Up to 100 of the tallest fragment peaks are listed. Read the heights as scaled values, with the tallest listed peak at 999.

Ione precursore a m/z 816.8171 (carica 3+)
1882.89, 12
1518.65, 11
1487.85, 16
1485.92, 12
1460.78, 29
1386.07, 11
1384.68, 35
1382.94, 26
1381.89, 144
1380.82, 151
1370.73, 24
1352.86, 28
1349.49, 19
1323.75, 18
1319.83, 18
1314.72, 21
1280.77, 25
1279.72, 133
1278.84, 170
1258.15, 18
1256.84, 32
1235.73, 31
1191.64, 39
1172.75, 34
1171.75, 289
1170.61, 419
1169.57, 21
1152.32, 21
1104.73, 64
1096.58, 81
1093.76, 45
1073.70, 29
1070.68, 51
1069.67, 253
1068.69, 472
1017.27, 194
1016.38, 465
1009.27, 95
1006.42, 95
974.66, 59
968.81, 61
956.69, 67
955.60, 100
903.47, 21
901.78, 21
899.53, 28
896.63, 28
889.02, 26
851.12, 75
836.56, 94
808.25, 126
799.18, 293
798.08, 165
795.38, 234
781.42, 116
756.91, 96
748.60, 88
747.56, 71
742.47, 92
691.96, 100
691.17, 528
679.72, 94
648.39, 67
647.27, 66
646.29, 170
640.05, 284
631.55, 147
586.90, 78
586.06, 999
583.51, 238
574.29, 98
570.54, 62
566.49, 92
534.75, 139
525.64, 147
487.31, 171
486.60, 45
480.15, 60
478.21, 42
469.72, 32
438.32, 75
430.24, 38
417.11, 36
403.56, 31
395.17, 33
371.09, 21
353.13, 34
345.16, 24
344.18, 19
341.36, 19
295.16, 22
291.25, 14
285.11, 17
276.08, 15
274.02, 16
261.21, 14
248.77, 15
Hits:
1) HPPALGTPALLPLPPPQLLSPPPK (90%)
Modified residues: none
Molecular formula: C118H190N28O28
Calculated mass: 2447.4304 Da
Error: -0.4 ppm
Intensity explained: 53%
Backbone bonds with an ion: 7 of 23
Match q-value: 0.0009
Precursor neutral mass: 2447.429 Da
Order not fixed by the main ion series: H1-L10, P15-S20, P22-K24
Identified fragments:
ion	m/z
y_3	341.36
y_4	438.32
b_11++	534.75
b_12-H2O++	574.29
b_12++	583.51
y_11++	586.06
b_13++	640.05
b_14-H2O++	679.72
y_13++	691.17
y_14++	747.56
y_15-H2O++ or y_15-NH3++	795.38
b_10	955.60
b_10 iso1	956.69
b_20++	1006.42
b_11	1068.69
b_11 iso1	1069.67
y_10	1073.70
y_11	1170.61
y_11 iso1	1171.75
b_13	1278.84
b_13 iso1	1279.72
y_13	1380.82
y_13 iso1	1381.89

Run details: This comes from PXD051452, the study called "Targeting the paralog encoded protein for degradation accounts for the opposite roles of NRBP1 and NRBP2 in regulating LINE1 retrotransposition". This sample is of Homo sapiens origin. Sample details: strain: MCF-7; material: cells; extract: immunoprecipitate, in-gel trypsin digest. Cleavage enzyme: trypsin. Fragment m/z values are accurate only to about 0.5.